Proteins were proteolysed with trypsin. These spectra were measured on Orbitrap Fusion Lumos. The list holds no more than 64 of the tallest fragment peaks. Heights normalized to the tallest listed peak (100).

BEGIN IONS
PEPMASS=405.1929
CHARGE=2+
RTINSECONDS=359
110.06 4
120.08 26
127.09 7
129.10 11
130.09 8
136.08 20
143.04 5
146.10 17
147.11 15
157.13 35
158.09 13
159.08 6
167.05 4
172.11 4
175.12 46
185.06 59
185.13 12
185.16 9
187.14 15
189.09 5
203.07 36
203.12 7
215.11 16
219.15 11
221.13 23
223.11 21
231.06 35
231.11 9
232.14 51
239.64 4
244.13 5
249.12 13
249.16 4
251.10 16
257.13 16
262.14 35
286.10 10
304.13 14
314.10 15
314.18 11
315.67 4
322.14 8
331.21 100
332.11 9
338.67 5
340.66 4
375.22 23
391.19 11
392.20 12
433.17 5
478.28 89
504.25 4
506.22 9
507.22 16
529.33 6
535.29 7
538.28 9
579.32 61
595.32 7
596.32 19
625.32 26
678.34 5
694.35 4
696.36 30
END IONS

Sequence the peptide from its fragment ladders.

Precursor: m/z 405.1929; charge: 2+; neutral mass: 808.371 Da.

From the C-terminus, the y series, with water plus one proton (19.018) as its origin:
y1 175.12: +156.10 = R
y2 232.14: +57.02 = G
y3 331.21: +99.07 = V
y4 478.28: +147.07 = F
y5 579.32: +101.04 = T
y6 694.35: +115.03 = D
MH+ minus the last y ion: 115.03 = D

Series: b; read from: N-terminus; start: a proton (1.007):
b2 231.06: +230.05 = perhaps D + D
b3 332.11: +101.05 = T

So the match is DDTFVGR, and its mass works out to 808.372 Da.

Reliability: 99%
Fragment ions:
331.21  y3
478.28  y4
579.32  y5
232.14  y2
175.12  y1
203.07  a2
231.06  b2
120.08  immonium F
221.13  int(TF-CO)
215.11  y2-NH3
314.10  b3-H2O
249.12  int(TF)
158.09  y1-NH3
314.18  y3-NH3
231.11  int(TF-H2O)
332.11  b3
338.67  y6-H2O++
239.64  y4++
694.35  y6